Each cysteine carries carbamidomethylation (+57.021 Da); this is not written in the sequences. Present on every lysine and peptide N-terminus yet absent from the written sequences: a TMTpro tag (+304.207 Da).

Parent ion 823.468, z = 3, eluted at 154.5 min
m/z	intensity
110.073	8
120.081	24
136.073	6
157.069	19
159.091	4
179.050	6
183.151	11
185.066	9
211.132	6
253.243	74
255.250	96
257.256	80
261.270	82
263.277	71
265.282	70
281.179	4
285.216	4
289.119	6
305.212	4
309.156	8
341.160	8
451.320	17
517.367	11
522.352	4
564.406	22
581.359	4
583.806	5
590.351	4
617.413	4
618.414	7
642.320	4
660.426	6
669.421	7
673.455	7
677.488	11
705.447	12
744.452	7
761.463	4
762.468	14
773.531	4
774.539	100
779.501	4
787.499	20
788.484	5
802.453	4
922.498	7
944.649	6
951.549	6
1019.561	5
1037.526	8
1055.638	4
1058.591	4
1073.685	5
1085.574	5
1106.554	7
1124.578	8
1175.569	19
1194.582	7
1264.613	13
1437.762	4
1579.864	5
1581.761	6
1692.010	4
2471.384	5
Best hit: VLTSGCDSSALEGLPLLK (confidence 99%)
PTMs: only the fixed ones
Formula: C96[13C]14H188N22[15N]4O34S
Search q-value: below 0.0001
Neutral mass: 2467.382 Da
Peak labels: 305.21 cleaved tag, 451.32 y1, 517.37 b2, 564.41 y2, 618.41 b3, 677.49 y3, 705.45 b4, 744.45 b5-H2O, 762.47 b5, 774.54 y4, 922.50 b6, 944.65 y6, 1037.53 b7, 1073.69 y7, 1106.55 b8-H2O, 1264.61 b10-H2O, 1581.76 b13

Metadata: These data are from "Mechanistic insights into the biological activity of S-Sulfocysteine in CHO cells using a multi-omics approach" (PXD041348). Organism: Cricetulus griseus. Conditions of this sample: run type: fraction series; strain: CHO-K1 GS; material: cells; extract: tryptic peptides, high pH reversed-phase fraction; fraction: fraction 3. Proteolysis was carried out with trypsin. The mass spectrometer was timsTOF Pro.